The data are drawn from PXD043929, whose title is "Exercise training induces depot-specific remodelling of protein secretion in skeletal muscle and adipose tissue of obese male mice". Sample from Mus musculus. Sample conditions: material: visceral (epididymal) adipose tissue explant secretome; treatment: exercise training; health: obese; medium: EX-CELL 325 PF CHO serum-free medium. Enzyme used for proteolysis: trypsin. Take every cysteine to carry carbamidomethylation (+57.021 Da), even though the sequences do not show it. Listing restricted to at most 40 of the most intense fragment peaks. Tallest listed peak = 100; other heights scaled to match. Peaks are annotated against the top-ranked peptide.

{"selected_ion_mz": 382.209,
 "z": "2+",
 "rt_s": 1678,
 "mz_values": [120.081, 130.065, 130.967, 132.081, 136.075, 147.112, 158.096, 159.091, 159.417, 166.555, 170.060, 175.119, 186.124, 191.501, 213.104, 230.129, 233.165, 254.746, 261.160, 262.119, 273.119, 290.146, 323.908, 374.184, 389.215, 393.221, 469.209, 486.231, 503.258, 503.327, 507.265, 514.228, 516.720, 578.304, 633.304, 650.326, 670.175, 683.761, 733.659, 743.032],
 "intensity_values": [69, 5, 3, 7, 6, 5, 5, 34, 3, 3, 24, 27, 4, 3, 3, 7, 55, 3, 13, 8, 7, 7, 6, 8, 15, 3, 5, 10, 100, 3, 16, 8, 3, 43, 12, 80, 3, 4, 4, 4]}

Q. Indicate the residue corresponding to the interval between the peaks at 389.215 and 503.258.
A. Spacing 114.043 -> asparagine (N), residue mass 114.043.

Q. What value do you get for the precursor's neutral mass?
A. Neutral mass: 762.403 Da; formula: (m/z − 1.00728) × 2.

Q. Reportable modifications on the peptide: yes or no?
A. No reportable modification.

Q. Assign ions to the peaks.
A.
650.33: y6
261.16: b2
389.22: b4
503.26: b5
633.30: y6-NH3
486.23: b5-NH3
233.17: a2
120.08: Imm-F

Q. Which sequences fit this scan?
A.
  IFGANKN - 90%

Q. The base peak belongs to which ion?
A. m/z 503.258 is b5: the first 5 residues (IFGAN), charge 1+.